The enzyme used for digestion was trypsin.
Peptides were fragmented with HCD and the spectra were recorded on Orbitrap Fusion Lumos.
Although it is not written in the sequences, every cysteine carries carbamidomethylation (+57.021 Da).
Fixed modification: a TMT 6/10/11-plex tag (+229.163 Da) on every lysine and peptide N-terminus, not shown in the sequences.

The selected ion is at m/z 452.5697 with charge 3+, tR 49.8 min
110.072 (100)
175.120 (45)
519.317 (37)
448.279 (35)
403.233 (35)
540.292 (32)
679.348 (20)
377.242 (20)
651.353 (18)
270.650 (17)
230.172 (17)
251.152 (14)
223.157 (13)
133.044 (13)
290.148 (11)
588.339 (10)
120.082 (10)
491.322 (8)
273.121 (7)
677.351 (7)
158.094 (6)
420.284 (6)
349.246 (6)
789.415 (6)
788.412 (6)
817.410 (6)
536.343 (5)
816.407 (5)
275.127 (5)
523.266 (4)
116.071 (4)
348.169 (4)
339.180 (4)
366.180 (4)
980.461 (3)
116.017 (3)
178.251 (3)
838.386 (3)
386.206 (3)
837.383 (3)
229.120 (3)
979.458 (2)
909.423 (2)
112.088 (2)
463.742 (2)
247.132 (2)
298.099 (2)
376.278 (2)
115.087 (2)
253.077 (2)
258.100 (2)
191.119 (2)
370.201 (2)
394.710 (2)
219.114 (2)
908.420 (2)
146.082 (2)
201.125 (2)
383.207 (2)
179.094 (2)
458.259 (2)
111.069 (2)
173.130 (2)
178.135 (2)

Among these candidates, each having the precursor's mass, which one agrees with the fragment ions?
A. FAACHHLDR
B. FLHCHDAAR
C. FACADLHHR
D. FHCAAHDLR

Answer: A (FAACHHLDR).

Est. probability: 0.99
Ions assigned:
110.072: Imm-H
112.088: Imm-R-NH3
120.082: Imm-F
133.044: Imm-C(cam)
158.094: y1-NH3
175.120: y1
201.125: internal-LD-CO
223.157: internal-HL-CO
229.120: internal-LD
230.172: intact tag
247.132: internal-HH-CO
251.152: internal-HL
270.650: y4(2+)
273.121: y2-NH3
275.127: internal-HH
290.148: y2
298.099: internal-CH
339.180: y5(2+)
349.246: a1
366.180: internal-HLD
377.242: b1
386.206: y3-NH3
403.233: y3
420.284: a2
448.279: b2
491.322: a3
519.317: b3
523.266: y4-NH3
540.292: y4
651.353: a4
677.351: y5
679.348: b4
788.412: a5
789.415: a5 iso1
816.407: b5
837.383: y6
838.386: y6 iso1
908.420: y7
979.458: y8